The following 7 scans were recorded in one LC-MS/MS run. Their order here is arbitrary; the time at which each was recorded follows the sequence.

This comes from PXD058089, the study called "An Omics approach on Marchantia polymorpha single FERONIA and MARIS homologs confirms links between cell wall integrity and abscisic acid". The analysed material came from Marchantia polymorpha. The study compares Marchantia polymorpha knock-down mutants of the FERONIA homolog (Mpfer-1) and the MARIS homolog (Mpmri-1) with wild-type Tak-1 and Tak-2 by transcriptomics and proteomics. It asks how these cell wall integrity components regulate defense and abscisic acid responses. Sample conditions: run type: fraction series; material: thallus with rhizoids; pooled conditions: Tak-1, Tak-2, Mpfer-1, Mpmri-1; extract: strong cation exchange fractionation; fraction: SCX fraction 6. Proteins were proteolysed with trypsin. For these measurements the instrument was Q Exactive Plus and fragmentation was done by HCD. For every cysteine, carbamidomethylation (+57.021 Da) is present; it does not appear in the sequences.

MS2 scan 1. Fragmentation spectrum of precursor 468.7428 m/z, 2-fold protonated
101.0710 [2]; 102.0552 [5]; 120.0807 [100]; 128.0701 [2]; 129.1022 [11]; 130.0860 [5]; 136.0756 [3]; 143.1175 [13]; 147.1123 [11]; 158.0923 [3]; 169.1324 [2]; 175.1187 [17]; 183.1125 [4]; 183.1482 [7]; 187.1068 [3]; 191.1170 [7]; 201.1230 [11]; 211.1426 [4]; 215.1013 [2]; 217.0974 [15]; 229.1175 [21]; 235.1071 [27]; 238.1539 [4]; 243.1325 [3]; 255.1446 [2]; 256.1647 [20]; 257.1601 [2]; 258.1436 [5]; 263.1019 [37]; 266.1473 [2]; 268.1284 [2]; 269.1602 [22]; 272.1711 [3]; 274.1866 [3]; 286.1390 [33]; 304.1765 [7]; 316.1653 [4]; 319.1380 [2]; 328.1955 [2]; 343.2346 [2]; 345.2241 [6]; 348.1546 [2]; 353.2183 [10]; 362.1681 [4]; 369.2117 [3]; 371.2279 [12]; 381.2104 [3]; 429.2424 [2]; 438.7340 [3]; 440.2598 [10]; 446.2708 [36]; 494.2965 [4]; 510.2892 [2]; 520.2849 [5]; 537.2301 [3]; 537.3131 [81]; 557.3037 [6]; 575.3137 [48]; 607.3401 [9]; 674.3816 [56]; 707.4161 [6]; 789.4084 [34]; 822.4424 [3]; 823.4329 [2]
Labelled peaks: 175.1187: y1 +R, 274.1866: y2 +V, 345.2241: y3 +A, 446.2708: y4 +T, 575.3137: y5 +E, 674.3816: y6 +V, 789.4084: y7 +D, 263.1019: b2 +FD, 362.1681: b3 +V, 158.0923: y1-NH3, 257.1601: y2-NH3, 328.1955: y3-NH3, 429.2424: y4-NH3, 557.3037: y5-H2O, 235.1071: a2, 187.1068: int. DV-CO, 201.1230: int. VE-CO, 215.1013: int. DV, 229.1175: int. VE, 102.0552: immonium E, 120.0807: immonium F
Proposed peptides:
1. FDVETAVR | 0.99
RT (min): 54.0

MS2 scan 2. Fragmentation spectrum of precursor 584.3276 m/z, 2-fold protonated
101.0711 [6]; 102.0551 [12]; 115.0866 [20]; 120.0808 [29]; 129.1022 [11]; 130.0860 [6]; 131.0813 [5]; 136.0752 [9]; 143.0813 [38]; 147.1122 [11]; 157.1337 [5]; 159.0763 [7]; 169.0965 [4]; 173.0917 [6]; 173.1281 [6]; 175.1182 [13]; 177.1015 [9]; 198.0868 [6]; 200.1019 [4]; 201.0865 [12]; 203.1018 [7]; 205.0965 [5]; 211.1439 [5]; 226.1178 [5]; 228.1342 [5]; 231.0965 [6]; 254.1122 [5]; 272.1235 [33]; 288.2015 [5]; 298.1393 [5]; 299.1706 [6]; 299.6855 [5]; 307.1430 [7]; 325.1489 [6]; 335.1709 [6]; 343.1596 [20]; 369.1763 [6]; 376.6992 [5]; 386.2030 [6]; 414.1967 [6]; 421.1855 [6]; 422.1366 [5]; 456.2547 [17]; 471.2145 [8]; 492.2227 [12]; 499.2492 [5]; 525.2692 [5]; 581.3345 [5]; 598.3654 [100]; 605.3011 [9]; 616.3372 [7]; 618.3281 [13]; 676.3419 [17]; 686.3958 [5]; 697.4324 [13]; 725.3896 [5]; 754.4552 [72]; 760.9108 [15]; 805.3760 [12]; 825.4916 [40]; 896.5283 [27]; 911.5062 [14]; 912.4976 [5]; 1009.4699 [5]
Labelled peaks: 175.1182: y1 +R, 288.2015: y2 +L, 598.3654: y5 +PVN, 697.4324: y6 +V, 754.4552: y7 +G, 825.4916: y8 +A, 896.5283: y9 +A, 143.0813: b2 +AA, 272.1235: b3 +E, 343.1596: b4 +A, 414.1967: b5 +A, 471.2145: b6 +G, 581.3345: y5-NH3, 254.1122: b3-H2O, 325.1489: b4-H2O, 115.0866: a2, 386.2030: a5, 173.0917: int. AE-CO, 200.1019: int. AAG, 201.0865: int. AE, 228.1342: int. NL, 299.1706: int. AAGV, 102.0551: immonium E
Proposed peptides:
1. AAEAAGVPVNLR | 0.99
Likely interfering peptide: GTGFEALANCK [z=2] - 147.1122: y1, 159.0763: b2, 307.1430: y2, 421.1855: y3, 492.2227: y4, 605.3011: y5, 676.3419: y6, 1009.4699: y9
RT (min): 53.9

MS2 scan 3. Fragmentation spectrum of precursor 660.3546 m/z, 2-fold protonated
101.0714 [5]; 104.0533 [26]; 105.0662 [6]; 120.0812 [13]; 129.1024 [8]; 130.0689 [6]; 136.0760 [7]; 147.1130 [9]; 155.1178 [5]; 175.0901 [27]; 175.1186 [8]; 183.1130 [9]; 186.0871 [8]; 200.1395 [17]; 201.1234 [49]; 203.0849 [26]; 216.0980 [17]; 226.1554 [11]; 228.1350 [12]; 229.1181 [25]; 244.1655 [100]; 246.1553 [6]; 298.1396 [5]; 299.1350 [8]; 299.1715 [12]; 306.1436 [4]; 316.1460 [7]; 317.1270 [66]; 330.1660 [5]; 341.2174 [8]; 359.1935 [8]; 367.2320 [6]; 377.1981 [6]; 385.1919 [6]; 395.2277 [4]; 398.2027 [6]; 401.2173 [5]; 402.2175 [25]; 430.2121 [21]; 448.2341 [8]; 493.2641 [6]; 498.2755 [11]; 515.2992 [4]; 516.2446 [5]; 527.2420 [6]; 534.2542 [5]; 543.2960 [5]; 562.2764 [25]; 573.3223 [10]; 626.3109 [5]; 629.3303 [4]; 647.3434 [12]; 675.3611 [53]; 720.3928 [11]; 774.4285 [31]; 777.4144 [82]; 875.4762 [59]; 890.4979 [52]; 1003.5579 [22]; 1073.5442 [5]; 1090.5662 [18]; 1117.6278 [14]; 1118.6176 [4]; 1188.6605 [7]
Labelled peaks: 147.1130: y1 +K, 244.1655: y2 +P, 359.1935: y3 +D, 573.3223: y5 +TL, 720.3928: y6 +F, 777.4144: y7 +G, 890.4979: y8 +L, 1117.6278: y10 +NL, 1188.6605: y11 +A, 203.0849: b2 +MA, 317.1270: b3 +N, 430.2121: b4 +L, 543.2960: b5 +L, 129.1024: y1-H2O, 226.1554: y2-H2O, 175.0901: a2, 402.2175: a4, 515.2992: a5, 186.0871: int. AN, 200.1395: int. NL-CO, 201.1234: int. LD-CO, 228.1350: int. NL, 229.1181: int. LD, 299.1715: int. ANL, 306.1436: int. GFT, 330.1660: int. TLD, 341.2174: int. NLL, 104.0533: immonium M, 120.0812: immonium F
Proposed peptides:
1. MANLLGFTLDPK | 0.99
RT (min): 88.4

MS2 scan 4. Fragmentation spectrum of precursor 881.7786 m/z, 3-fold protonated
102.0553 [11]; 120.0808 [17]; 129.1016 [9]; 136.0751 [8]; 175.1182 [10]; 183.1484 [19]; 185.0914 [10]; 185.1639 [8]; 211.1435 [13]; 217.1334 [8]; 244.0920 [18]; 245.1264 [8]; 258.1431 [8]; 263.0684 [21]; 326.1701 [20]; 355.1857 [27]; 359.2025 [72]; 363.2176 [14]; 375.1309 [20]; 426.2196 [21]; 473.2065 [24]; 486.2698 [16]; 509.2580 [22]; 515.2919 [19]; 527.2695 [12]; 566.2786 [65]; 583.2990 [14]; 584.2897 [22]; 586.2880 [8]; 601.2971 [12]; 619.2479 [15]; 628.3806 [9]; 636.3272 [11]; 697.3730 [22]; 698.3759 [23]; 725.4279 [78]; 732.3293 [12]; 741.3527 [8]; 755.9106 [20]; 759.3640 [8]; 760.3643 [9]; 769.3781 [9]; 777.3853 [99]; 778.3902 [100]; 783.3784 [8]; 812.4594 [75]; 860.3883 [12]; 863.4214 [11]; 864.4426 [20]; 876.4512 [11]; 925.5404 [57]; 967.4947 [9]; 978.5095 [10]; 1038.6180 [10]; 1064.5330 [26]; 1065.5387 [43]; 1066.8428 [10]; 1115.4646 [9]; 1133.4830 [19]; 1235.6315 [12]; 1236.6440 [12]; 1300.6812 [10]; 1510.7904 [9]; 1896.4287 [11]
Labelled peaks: 175.1182: y1 +R, 359.2025: y3 +PS, 515.2919: y5 +GV, 628.3806: y6 +L, 725.4279: y7 +P, 363.2176: y7(2+), 812.4594: y8 +S, 925.5404: y9 +L, 1038.6180: y10 +I, 1300.6812: y12 +DM[Oxidation], 755.9106: y14(2+) +PI, 244.0920: b2 +QD, 375.1309: b3 +M, 619.2479: b5 +PF, 732.3293: b6 +L, 860.3883: b7 +Q, 1133.4830: b10 +DGT, 245.1264: y2-NH3, 698.3759: y13-H2O(2+), 1115.4646: b10-H2O, 326.1701: int. PID, 473.2065: int. PIDM[Oxidation], 486.2698: int. PFLQ, 586.2880: int. PIDM[Oxidation]I, 601.2971: int. PFLQD, 120.0808: immonium F
Proposed peptides:
1. QDMPFLQDGTPIDM[Oxidation]ILSPLGVPSR | 0.98
RT (min): 98.2

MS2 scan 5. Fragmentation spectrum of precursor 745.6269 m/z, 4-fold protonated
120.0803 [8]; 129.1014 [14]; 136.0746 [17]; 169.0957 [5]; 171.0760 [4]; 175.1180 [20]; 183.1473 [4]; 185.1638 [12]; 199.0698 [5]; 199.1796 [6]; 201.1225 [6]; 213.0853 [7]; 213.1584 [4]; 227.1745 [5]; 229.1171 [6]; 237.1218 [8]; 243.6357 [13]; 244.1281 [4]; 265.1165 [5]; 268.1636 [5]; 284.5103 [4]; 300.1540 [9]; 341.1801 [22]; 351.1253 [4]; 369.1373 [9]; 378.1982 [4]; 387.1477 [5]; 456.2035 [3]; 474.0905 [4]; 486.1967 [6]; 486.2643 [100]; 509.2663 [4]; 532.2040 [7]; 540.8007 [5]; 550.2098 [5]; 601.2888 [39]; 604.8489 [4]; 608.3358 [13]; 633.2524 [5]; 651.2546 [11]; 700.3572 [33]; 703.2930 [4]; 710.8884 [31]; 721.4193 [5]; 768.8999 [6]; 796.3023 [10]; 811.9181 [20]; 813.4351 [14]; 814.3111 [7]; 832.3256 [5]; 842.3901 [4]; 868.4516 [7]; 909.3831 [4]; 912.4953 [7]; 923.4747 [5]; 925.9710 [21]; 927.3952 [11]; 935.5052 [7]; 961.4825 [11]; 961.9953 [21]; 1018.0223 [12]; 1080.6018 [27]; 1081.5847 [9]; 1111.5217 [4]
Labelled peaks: 175.1180: y1 +R, 486.2643: y4 +PVD, 243.6357: y4(2+), 601.2888: y5 +D, 700.3572: y6 +V, 813.4351: y7 +L, 912.4953: y8 +V, 1080.6018: y10 +PA, 540.8007: y10(2+), 604.8489: y11(2+) +K, 710.8884: y13(2+) +PD, 811.9181: y15(2+) +SD, 868.4516: y16(2+) +L, 925.9710: y17(2+) +D, 961.4825: y18(2+) +A, 1018.0223: y19(2+) +L, 832.3256: b7, 199.0698: b2-H2O, 387.1477: b4-H2O, 550.2098: b5-H2O, 651.2546: b6-H2O, 814.3111: b7-H2O, 927.3952: b8-H2O, 1111.5217: b10-H2O, 169.0957: int. PA, 185.1638: int. VL-CO, 199.1796: int. LL-CO, 201.1225: int. LS, 213.0853: int. DP, 213.1584: int. VL, 227.1745: int. LL, 229.1171: int. DL, 237.1218: int. TY-CO, 244.1281: int. DK, 265.1165: int. TY, 268.1636: int. PAV, 300.1540: int. LAD, 341.1801: int. PDK, 378.1982: int. TYL, 456.2035: int. DPDK, 509.2663: int. PDKPA, 608.3358: int. PDKPAV, 136.0746: immonium Y
Proposed peptides:
1. ESSTYTYLLADLSDPDKPAVLVDPVDR | 0.99
RT (min): 93.0

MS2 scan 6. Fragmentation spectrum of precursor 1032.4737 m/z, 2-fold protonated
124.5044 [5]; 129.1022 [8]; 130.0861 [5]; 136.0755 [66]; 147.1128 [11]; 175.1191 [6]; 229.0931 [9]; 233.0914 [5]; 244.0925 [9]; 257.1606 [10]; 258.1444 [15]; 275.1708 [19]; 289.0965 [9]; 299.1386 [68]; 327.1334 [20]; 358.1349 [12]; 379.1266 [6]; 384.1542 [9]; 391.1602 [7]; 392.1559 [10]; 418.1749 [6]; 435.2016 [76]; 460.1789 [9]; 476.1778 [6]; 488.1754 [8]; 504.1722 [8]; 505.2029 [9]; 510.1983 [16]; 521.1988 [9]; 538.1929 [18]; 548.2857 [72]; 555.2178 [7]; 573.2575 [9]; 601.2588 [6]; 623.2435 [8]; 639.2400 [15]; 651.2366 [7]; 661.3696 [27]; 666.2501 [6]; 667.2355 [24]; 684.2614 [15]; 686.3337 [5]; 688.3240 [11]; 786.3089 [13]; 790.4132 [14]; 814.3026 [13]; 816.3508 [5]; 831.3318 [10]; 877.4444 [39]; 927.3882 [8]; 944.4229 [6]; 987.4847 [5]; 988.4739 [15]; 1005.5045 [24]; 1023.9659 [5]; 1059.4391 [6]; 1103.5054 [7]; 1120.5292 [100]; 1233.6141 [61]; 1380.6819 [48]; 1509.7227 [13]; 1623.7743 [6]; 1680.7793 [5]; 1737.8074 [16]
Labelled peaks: 147.1128: y1 +K, 275.1708: y2 +Q, 435.2016: y3 +C, 548.2857: y4 +L, 661.3696: y5 +I, 790.4132: y6 +E, 877.4444: y7 +S, 1005.5045: y8 +Q, 1120.5292: y9 +D, 1233.6141: y10 +I, 1380.6819: y11 +F, 1509.7227: y12 +E, 1623.7743: y13 +N, 1680.7793: y14 +G, 1737.8074: y15 +G, 327.1334: b2 +YY, 384.1542: b3 +G, 555.2178: b5 +GN, 684.2614: b6 +E, 831.3318: b7 +F, 944.4229: b8 +I, 1059.4391: b9 +D, 129.1022: y1-H2O, 130.0861: y1-NH3, 257.1606: y2-H2O, 258.1444: y2-NH3, 418.1749: y3-NH3, 987.4847: y8-H2O, 988.4739: y8-NH3, 1103.5054: y9-NH3, 538.1929: b5-NH3, 666.2501: b6-H2O, 667.2355: b6-NH3, 814.3026: b7-NH3, 927.3882: b8-NH3, 299.1386: a2, 1023.9659: precursor-NH3(2+), 229.0931: int. GGN, 244.0925: int. NE, 289.0965: int. CQ, 358.1349: int. GGNE, 391.1602: int. NEF, 392.1559: int. YGGN, 136.0755: immonium Y
Proposed peptides:
1. YYGGNEFIDQSEILCQK | 0.99
RT (min): 81.0

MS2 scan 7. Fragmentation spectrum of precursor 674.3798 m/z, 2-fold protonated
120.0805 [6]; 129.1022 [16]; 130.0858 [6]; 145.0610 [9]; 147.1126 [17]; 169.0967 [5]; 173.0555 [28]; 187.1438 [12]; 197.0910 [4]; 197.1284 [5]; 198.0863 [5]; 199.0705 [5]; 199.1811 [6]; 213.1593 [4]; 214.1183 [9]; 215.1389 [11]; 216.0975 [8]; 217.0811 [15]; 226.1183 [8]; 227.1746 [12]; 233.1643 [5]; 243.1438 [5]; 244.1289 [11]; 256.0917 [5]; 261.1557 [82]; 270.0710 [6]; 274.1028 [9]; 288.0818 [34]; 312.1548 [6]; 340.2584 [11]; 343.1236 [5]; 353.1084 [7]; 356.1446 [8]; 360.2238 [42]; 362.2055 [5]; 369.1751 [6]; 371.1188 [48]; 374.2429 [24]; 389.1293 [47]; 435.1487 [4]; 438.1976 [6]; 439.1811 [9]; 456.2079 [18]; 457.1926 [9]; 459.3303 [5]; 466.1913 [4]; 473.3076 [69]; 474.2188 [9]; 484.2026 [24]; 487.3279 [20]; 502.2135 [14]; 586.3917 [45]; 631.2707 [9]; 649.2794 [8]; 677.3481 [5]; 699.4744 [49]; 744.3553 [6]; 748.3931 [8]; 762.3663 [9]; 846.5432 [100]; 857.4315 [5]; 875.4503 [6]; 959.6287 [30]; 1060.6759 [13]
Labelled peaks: 147.1126: y1 +K, 261.1557: y2 +N, 360.2238: y3 +V, 473.3076: y4 +L, 586.3917: y5 +I, 699.4744: y6 +L, 846.5432: y7 +F, 959.6287: y8 +L, 1060.6759: y9 +T, 173.0555: b2 +DG, 288.0818: b3 +D, 389.1293: b4 +T, 502.2135: b5 +L, 649.2794: b6 +F, 762.3663: b7 +L, 875.4503: b8 +I, 129.1022: y1-H2O, 130.0858: y1-NH3, 243.1438: y2-H2O, 244.1289: y2-NH3, 270.0710: b3-H2O, 371.1188: b4-H2O, 484.2026: b5-H2O, 631.2707: b6-H2O, 744.3553: b7-H2O, 857.4315: b8-H2O, 145.0610: a2, 474.2188: a5, 187.1438: int. TL-CO, 197.1284: int. TL-H2O, 199.0705: int. DT-H2O, 199.1811: int. LI-CO, 213.1593: int. LV, 214.1183: int. VN, 215.1389: int. TL, 217.0811: int. DT, 227.1746: int. LI, 256.0917: int. GDT-H2O, 274.1028: int. GDT, 340.2584: int. LIL, 362.2055: int. TLF, 374.2429: int. LFL, 487.3279: int. LFLI, 120.0805: immonium F
Proposed peptides:
1. DGDTLFLILVNK | 0.99
RT (min): 95.8